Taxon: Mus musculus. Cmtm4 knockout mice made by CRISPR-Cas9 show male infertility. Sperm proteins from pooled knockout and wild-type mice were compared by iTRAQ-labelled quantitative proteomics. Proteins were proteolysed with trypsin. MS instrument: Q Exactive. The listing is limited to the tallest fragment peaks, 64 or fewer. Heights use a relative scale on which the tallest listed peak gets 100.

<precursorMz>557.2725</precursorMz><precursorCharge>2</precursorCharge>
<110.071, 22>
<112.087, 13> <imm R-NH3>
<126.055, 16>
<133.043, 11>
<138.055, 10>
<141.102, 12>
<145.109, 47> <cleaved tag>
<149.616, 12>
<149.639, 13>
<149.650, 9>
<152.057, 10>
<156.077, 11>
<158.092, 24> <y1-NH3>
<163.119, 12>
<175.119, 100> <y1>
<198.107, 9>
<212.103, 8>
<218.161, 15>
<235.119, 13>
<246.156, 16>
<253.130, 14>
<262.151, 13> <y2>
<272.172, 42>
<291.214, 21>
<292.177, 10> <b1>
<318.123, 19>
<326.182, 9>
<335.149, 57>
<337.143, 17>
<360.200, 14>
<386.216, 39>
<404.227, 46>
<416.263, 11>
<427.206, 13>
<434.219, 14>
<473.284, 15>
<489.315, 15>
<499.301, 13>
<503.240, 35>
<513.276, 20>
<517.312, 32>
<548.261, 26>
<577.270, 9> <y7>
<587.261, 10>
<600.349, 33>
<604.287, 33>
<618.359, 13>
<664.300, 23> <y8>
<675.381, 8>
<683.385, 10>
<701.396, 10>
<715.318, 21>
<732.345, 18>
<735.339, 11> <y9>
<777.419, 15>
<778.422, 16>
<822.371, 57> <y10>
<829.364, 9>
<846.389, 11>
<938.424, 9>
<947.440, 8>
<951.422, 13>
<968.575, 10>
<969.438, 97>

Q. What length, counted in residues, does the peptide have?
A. Residues: 11.

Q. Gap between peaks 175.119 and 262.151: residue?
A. The distance between the peaks is 87.032, which fits the residue mass of serine (S), 87.032.

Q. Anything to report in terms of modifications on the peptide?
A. Yes. To report: an iTRAQ 4-plex tag on the N-terminus.

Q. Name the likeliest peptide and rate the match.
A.
1. (+144.10)-FSASSGGGGSR: 99%

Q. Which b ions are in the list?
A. b1.

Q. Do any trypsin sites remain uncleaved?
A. No site was missed.

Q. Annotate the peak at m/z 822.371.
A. The m/z 822.371 peak is y10, meaning the last 10 residues (SASSGGGGSR), charge 1+.

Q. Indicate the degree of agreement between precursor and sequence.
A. Calc. m/z 557.2739, error -2.5 ppm.